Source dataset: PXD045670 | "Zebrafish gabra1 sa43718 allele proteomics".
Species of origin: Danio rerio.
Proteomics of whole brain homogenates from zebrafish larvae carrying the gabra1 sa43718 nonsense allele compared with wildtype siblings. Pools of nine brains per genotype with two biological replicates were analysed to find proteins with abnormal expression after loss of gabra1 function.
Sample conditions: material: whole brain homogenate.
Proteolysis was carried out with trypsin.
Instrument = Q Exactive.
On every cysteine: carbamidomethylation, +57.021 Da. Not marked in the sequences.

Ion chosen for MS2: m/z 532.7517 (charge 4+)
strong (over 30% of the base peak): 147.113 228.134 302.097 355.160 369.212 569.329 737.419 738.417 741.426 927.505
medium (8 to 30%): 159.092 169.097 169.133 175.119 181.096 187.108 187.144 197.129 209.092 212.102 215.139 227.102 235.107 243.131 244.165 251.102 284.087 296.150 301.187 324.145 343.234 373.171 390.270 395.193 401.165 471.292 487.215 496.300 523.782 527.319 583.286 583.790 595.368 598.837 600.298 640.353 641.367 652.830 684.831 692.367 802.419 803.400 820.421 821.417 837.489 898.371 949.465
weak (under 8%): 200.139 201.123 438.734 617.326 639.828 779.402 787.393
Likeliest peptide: KNEDICPSTHNM[+15.9949]DVPNIK
P(correct): 0.90
PTMs: oxidation on M12 | Molecular formula: C87H142N26O32S2 | Theoretical neutral mass: 2126.9725 Da | Precursor error: +2.4 ppm | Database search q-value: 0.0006 | Taxon: Danio rerio | Precursor neutral mass: 2126.978 Da
Interpreted peaks:
  147.113 y1+
  235.107 b4-H2O++
  355.160 b3-NH3+
  471.292 y4+
  487.215 b4+
  583.790 y10-H2O++
  600.298 b5+
  652.830 y12-CH4SO++
  684.831 y12++